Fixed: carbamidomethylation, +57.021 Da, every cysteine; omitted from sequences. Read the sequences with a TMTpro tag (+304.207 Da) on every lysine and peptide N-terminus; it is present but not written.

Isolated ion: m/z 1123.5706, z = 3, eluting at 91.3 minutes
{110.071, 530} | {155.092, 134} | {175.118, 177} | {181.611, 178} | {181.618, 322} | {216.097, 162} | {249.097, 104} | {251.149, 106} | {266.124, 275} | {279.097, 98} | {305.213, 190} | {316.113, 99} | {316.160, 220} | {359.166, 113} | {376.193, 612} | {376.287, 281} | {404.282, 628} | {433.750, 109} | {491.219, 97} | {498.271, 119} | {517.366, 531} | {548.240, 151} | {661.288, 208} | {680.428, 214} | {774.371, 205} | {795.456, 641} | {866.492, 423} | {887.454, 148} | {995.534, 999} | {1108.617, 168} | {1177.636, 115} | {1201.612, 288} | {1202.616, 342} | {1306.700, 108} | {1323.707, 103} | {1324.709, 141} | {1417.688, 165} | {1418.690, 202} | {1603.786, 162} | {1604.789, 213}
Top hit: VLYDAEISQIHQSVTDTNVILSM(+15.99)DNSR - 0.90
Mods: oxidation on M23
Molecular formula: C137[13C]7H235N37[15N]2O51S
Calculated mass: 3367.6890 Da
Explained intensity: 86%
Bond coverage: 11 of 26
Taxon: Homo sapiens
Observed mass: 3367.690 Da
Annotated peaks: {"175.118": "y1 +R", "376.193": "y3 +NS", "491.219": "y4 +D", "404.282": "b1 +V", "517.366": "b2 +L", "680.428": "b3 +Y", "795.456": "b4 +D", "866.492": "b5 +A", "995.534": "b6 +E", "1108.617": "b7 +I", "1323.707": "b9 +SQ", "359.166": "y3-NH3", "661.288": "y6-CH4SO", "774.371": "y7-CH4SO", "887.454": "y8-CH4SO", "1201.612": "y11-CH4SO", "1417.688": "y13-CH4SO", "1603.786": "y15-CH4SO", "1177.636": "b8-H2O", "376.287": "a1", "216.097": "int SQ", "251.149": "int IH", "266.124": "int HQ", "279.097": "int YD", "316.113": "int DAE", "110.071": "imm. H", "305.213": "intact tag", "1202.616": "y11-CH4SO M+1", "1324.709": "b9 M+1", "1418.690": "y13-CH4SO M+1", "1604.789": "y15-CH4SO M+1"}

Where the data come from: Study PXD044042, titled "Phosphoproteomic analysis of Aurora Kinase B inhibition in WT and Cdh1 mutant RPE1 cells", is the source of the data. Sample organism: Homo sapiens. Urea lysis, reduction/alkylation, LysC/trypsin digestion, TMT16 labelling, pooling, Fe-NTA phosphopeptide enrichment, StageTip desalting; hrMS2 on Orbitrap Eclipse (flow-through fractionated by basic reverse phase for RTS-SPS-MS3). Sample details: strain: RPE1; material: cells; tmt mix: wild type and Cdh1 mutant, barasertib and untreated. The sample was digested using trypsin. Mass spectrometer Orbitrap Eclipse, fragmentation HCD.